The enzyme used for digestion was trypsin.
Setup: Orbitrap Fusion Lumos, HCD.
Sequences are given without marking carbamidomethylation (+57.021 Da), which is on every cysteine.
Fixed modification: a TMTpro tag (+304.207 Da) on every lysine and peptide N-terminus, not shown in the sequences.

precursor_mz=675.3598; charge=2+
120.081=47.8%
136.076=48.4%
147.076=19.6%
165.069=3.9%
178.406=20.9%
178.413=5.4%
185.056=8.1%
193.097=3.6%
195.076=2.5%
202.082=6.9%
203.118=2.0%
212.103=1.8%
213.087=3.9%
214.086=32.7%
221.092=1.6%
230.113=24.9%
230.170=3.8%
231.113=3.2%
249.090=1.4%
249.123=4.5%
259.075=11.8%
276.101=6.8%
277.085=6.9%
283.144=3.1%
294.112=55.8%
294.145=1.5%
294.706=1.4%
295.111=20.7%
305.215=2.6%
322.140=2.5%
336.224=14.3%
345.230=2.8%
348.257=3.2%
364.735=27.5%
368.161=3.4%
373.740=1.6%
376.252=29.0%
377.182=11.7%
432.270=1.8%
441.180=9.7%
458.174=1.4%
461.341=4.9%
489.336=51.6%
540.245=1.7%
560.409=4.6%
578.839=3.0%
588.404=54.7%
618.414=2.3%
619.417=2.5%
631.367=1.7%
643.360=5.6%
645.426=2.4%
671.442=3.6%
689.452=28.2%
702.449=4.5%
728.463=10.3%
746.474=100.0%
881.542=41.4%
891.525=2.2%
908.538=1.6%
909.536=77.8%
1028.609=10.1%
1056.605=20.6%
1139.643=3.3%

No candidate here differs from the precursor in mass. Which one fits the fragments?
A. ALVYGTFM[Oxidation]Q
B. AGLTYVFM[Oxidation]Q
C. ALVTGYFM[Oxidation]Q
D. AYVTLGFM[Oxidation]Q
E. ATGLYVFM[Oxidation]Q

C
The counts of b and y ions that match are 8 for A, 7 for B, 10 for C, 6 for D and 7 for E.

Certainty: 99%
Fragment annotation: b5 (746.474); b6 (909.536); y2 (294.112); b3 (588.404); b2 (489.336); immonium Y (136.076); immonium F (120.081); a6 (881.542); b1 (376.252); b4 (689.452); y2-CH4SO (230.113); int. FM[Oxidation] (295.111); b7 (1056.605); y1 (147.076); y3-CH4SO (377.182); b5-H2O (728.463); a7 (1028.609); y3 (441.180); y2-NH3 (277.085); y2-H2O (276.101); p-CH4SO^2 (643.360); a2 (461.341); a3 (560.409); int. GY-CO (193.097); b4-H2O (671.442); int. GYF (368.161); b8-CH4SO (1139.643); a1 (348.257); intact tag (305.215); int. TGY (322.140); b6-H2O (891.525); y4-CH4SO (540.245); int. GY (221.092); int. YFM[Oxidation] (458.174)